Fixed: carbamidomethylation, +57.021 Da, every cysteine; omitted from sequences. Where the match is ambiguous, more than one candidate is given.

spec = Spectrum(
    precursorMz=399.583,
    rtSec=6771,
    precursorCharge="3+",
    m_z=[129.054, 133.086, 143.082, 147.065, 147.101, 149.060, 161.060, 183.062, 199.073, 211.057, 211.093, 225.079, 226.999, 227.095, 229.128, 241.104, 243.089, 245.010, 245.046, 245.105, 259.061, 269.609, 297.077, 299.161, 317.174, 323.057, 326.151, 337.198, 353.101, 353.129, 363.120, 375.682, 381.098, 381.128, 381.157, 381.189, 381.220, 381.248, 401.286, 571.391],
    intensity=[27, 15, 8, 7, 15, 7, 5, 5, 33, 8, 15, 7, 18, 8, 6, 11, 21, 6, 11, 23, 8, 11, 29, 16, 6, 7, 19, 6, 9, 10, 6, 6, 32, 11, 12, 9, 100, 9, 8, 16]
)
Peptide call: AAAAEVLGLILR - 50%; else something unlisted - 50%
What each peak is: 143.082 (b2) | 401.286 (y3) | 571.391 (y5)

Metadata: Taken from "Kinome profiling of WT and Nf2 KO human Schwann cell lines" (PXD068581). The specimen is from Homo sapiens. Sample conditions: strain: hTERT ipn02.3 2lambda Schwann cell line; material: cultured Schwann cells; genotype: NF2 knockout; clone: NF2 knockout clone 3; medium: DMEM with 10% fetal bovine serum; extract: multiplexed kinase inhibitor bead (MIB) enrichment. The protease here was trypsin. Measured on Q Exactive HF (HCD).